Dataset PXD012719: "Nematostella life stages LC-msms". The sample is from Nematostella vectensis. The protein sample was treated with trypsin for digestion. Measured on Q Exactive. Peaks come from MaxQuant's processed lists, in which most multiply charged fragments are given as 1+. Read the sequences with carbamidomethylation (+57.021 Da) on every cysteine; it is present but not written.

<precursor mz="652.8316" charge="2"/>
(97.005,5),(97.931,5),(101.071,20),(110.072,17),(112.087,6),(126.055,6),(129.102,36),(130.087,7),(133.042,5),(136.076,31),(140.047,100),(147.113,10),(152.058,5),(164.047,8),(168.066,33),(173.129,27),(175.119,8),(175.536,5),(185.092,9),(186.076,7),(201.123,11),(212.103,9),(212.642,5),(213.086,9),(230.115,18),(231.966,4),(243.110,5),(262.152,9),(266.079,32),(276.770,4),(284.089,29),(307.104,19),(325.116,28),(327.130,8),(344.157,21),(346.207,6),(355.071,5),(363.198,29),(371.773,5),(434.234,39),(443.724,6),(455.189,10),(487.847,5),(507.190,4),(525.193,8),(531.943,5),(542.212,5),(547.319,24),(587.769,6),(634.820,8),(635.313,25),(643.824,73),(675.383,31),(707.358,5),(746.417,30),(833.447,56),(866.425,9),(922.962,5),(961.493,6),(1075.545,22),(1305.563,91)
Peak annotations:
| m/z | ion |
|---|---|
| 175.119 | y1 |
| 262.152 | y2 |
| 363.198 | y3 |
| 434.234 | y4 |
| 547.319 | y5 |
| 675.383 | y6 |
| 746.417 | y7 |
| 833.447 | y8 |
| 961.493 | y9 |
| 1075.545 | y10 |
| 230.115 | b2 |
| 344.157 | b3 |
| 212.103 | b2-H2O |
| 213.086 | b2-NH3 |
| 327.130 | b3-NH3 |
| 455.189 | b4-NH3 |
| 542.212 | b5-NH3 |
| 101.071 | a1 |
| 643.824 | precursor-H2O^2+ |
| 112.087 | Imm-R-NH3 |
Suggested sequence: QTNQSAQLATSR, firm
Modifications: none; Molecular formula: C51H89N19O21; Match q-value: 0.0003; Organism: Nematostella vectensis